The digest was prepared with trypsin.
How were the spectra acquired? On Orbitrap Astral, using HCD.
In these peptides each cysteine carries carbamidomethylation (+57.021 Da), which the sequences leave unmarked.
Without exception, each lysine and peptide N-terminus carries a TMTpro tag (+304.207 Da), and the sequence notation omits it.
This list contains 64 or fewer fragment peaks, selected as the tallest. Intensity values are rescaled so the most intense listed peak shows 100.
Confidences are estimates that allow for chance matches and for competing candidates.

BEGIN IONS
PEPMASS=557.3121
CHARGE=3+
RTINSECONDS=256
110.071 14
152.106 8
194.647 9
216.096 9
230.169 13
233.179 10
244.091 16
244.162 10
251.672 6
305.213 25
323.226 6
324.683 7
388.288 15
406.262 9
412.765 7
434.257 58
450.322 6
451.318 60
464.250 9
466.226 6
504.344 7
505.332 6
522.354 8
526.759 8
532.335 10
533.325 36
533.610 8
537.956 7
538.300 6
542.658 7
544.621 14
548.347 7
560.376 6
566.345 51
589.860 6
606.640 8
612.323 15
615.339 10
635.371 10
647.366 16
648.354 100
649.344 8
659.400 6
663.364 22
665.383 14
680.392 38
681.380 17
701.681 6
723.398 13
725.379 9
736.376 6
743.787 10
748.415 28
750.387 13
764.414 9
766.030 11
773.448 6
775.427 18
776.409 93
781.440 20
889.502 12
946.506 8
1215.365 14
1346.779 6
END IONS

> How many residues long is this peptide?
Residues: 9.

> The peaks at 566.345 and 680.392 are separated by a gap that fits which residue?
The gap is 114.047, which matches asparagine (N), residue mass 114.043.

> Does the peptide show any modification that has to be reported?
Reportable modification: yes; deamidation on Q1.

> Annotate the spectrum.
451.32	y1
566.35	y2
680.39	y3
781.44	y4
434.26	b1
533.33	b2
648.35	b3
776.41	b4
889.50	b5
548.35	y2-H2O
663.36	y3-NH3
764.41	y4-NH3
406.26	a1
505.33	a2
748.42	a4
216.10	int(TN)
244.09	int(DQ)
305.21	cleaved tag

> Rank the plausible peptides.
Q[Deamidated]VDQLTNDK
Probability: 0.99

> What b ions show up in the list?
b1, b2, b3, b4 and b5.

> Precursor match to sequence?
The deviation from the calculated m/z of 557.3133 is -2.1 ppm.